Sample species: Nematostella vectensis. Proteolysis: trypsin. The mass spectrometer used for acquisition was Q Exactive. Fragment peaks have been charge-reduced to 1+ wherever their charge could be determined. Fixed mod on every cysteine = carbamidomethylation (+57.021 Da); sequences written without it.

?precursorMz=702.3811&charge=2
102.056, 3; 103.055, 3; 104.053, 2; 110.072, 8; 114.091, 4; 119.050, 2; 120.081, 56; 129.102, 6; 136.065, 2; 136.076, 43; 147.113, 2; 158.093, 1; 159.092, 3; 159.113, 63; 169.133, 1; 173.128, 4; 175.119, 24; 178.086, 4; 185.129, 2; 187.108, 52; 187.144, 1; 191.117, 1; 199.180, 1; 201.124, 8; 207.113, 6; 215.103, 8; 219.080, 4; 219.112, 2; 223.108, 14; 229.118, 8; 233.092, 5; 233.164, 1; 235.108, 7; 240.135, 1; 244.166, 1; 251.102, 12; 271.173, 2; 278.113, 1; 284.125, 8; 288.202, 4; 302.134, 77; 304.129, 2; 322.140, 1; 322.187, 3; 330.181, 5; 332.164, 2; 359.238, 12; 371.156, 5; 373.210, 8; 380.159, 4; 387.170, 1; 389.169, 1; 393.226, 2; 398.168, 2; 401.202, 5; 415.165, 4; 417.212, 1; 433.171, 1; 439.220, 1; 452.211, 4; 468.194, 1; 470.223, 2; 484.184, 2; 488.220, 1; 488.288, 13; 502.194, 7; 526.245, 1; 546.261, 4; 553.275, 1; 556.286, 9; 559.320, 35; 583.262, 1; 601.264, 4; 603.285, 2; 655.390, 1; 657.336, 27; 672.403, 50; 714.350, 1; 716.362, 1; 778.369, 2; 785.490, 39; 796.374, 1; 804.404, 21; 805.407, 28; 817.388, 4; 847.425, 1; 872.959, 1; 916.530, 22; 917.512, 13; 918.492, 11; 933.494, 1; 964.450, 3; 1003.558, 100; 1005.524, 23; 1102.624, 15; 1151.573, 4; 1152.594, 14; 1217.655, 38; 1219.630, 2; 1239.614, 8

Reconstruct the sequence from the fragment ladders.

The precursor, m/z 702.3811 with charge state 2+, has neutral mass 1402.748 Da.

The y-ion series, read from the C-terminus, with a start of 19.018 (water plus a proton):
y1 175.119: +156.101 = R
y2 288.202: +113.083 = L/I
y3 359.238: +71.036 = A
y4 488.288: +129.050 = E
y5 559.320: +71.032 = A
y6 672.403: +113.083 = L/I
y7 785.490: +113.087 = L/I
y8 916.530: +131.040 = M
y9 1003.558: +87.028 = S
y10 1102.624: +99.066 = V
y11 1217.655: +115.031 = D
From the last y ion to the whole peptide (MH+): 186.10 = a gap (could be S + V, in either order)

b series (read from the N-terminus; start 1.007, a proton):
b2 187.108: +186.101 = a gap (could be S + V, in either order)
b3 302.134: +115.026 = D
b4 401.202: +99.068 = V

That gives <186.101>DVSMLLAEALR; these steps do not settle the rest. L is written for L/I.

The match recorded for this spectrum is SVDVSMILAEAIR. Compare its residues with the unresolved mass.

- SV: calculated 186.100, observed 186.101
Its calculated mass is 1402.749 Da, and the precursor gives 1402.748.

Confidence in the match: 0.99
Identified fragments: 175.12 y1, 288.20 y2, 359.24 y3, 488.29 y4, 559.32 y5, 672.40 y6, 785.49 y7, 916.53 y8, 1003.56 y9, 1102.62 y10, 1217.66 y11, 187.11 b2, 302.13 b3, 401.20 b4, 158.09 y1-NH3, 271.17 y2-NH3, 284.13 b3-H2O, 470.22 b5-H2O, 601.26 b6-H2O, 714.35 b7-H2O, 159.11 a2, 373.21 a4, 185.13 internal-LA, 215.10 internal-VD, 219.08 internal-SM, 332.16 internal-SMI, 102.06 E immonium, 104.05 M immonium